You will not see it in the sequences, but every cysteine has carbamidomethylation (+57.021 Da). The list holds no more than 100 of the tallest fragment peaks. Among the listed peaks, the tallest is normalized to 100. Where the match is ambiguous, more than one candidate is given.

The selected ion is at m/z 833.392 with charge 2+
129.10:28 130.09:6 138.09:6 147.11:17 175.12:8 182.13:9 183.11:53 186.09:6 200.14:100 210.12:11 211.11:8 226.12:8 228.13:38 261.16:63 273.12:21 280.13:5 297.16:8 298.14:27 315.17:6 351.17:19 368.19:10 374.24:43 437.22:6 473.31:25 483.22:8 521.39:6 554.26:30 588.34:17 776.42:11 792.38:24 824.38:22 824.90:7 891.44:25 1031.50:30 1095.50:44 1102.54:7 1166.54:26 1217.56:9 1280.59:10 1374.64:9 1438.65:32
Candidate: QVSANAGM(+15.99)DSTDVLNK
Conf.: almost certain, 99%
Not ruled out: none
PTMs: oxidation on M8; Elemental formula: C66H112N20O28S; Monoisotopic mass: 1664.7676 Da; Backbone bonds with an ion: 12 of 15; Protein match: T-complex protein 1 subunit eta (PANT1444_LOCUS7089, A0A7S0EGC6); Protein positions: 474-489; Measured neutral mass: 1664.769 Da; Residues the ladder does not order: Q1-V2, G7-M8, S10-T11
Labelled peaks: 129.10 [y1-H2O]; 130.09 [y1-NH3]; 147.11 [y1]; 186.09 [int. AN]; 200.14 [a2]; 210.12 [b2-H2O]; 211.11 [b2-NH3]; 228.13 [b2]; 261.16 [y2]; 273.12 [int. SAN]; 297.16 [b3-H2O]; 298.14 [b3-NH3]; 315.17 [b3]; 368.19 [b4-H2O]; 374.24 [y3]; 437.22 [y8-H2O++]; 473.31 [y4]; 483.22 [b5-NH3]; 554.26 [b6-NH3]; 588.34 [y5]; 776.42 [y7]; 824.38 [prec-H2O++]; 891.44 [y8]; 1031.50 [y10-CH4SO]; 1095.50 [y10]; 1102.54 [y11-CH4SO]; 1166.54 [y11]; 1280.59 [y12]; 1438.65 [y14]

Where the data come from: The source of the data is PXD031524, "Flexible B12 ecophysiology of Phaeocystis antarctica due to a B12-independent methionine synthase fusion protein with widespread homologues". The sample under study is from Phaeocystis antarctica. The protease used was trypsin. Instrument: Q Exactive.